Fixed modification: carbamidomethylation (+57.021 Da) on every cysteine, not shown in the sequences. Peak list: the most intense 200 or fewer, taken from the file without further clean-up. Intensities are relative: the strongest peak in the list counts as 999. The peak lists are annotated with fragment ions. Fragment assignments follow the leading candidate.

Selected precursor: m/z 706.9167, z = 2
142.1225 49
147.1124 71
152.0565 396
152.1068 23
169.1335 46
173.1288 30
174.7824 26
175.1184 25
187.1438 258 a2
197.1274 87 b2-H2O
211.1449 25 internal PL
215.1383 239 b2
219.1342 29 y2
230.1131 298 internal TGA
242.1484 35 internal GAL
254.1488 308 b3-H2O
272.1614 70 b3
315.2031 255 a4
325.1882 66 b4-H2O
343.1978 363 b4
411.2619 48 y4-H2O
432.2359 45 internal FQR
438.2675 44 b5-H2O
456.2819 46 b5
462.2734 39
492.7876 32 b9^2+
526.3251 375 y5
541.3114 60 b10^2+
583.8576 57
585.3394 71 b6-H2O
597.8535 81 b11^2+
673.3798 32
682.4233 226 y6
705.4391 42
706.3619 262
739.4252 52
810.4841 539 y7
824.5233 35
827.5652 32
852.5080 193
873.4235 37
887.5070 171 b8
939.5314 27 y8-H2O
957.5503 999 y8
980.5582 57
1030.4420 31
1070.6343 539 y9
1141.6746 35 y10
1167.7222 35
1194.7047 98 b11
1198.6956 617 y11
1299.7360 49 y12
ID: LTGALFQRPPLIS [high]
Mods: none
Chemical formula: C66H109N17O17
Calculated mass: 1411.8187 Da
Precursor error: +0.1 ppm
Share of listed intensity explained: 80%
Backbone bonds with an ion: 11 of 12
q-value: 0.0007
Protein: Putative H/ACA ribonucleoprotein complex subunit 4 (dkc-1, O17919)
Residues: 164-176
Species: Caenorhabditis elegans
Specificity: one end was not made by the enzyme

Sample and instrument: Sample origin: Caenorhabditis elegans. Sample details: material: whole worm lysate, RNA bait pulldown; time: gravid adult; medium: NGM plates with E. coli HB101. Protein cleavage by trypsin. Recorded on Q Exactive. Multiply charged fragments may be listed at their singly charged m/z, since the data were charge-deconvoluted.